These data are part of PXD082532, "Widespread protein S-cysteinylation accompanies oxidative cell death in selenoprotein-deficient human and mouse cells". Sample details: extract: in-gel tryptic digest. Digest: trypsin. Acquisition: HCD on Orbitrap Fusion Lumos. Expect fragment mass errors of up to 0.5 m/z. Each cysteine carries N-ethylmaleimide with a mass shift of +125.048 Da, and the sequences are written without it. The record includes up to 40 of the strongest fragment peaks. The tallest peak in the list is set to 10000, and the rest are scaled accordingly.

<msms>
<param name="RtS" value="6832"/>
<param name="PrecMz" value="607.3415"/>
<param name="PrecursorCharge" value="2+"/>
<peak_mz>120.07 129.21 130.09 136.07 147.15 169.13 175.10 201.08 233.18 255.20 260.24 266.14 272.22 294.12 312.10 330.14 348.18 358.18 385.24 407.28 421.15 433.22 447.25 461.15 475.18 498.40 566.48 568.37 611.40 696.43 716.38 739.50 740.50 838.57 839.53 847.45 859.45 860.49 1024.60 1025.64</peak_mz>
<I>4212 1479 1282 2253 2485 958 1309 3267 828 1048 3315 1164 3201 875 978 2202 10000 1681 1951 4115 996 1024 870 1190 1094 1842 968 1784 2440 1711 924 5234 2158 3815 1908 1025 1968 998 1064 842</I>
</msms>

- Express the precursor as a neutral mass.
  Mass (neutral) 1212.668 Da, computed as (m/z − 1.00728) × 2.

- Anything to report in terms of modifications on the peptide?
  Yes. What should be reported: acetylation on the N-terminus and oxidation on M1.

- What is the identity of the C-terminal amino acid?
  Arginine (R).

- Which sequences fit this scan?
  1) [Acetyl]-M[Oxidation]WVQLLIPR: 0.90

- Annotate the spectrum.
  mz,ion
175.10,y1
255.20,y2-NH3
272.22,y2
348.18,a2
358.18,b2-H2O
385.24,y3
447.25,a3
475.18,b3
498.40,y4
611.40,y5
716.38,b5
739.50,y6
740.50,y6 13C
838.57,y7
839.53,y7 13C
1024.60,y8
1025.64,y8 13C

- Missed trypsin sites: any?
  None present.

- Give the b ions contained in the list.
  b3 and b5.

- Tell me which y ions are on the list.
  y1, y2, y3, y4, y5, y6, y7 and y8.